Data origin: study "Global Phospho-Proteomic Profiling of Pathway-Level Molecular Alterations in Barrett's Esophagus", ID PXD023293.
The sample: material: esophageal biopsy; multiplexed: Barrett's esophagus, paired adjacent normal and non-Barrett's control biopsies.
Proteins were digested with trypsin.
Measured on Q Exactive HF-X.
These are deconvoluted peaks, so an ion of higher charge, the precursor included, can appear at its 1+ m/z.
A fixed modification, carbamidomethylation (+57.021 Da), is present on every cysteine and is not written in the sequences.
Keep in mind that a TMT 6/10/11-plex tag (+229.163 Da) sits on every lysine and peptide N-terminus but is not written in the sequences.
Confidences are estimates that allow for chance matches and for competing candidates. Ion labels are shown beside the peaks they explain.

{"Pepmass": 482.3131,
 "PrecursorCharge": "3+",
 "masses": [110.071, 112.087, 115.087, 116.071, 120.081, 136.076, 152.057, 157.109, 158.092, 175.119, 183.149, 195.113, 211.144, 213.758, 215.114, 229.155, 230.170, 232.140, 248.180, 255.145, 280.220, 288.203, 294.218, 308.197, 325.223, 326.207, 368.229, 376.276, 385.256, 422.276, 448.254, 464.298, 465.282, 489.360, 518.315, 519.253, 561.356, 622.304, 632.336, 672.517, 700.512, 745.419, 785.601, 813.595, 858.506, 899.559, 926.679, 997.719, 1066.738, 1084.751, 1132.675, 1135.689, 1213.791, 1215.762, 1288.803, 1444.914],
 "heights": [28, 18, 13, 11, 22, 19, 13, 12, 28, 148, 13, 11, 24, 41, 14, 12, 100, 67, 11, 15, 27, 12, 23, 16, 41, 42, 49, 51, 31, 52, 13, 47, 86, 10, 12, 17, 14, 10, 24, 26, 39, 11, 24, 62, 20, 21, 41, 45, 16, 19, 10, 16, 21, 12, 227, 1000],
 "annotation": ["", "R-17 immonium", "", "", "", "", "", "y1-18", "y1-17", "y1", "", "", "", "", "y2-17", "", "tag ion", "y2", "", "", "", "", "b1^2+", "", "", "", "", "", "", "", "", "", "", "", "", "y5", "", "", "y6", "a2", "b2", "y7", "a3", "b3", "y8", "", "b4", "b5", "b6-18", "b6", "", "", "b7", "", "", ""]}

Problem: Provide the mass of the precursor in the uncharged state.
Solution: Mass (neutral) 1443.917 Da, computed as (m/z − 1.00728) × 3.

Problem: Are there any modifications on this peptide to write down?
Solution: No.

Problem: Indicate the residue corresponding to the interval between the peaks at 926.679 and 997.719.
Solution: Here the gap is 71.040, a match for alanine (A) with its residue mass of 71.037.

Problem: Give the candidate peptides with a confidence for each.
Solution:
* KLLLASEGR (0.99)

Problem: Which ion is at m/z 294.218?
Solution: Identity of m/z 294.218: b1^2+ - the first residue (K), charge 2+.

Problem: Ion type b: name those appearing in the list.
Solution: b1, b2, b3, b4, b5, b6 and b7.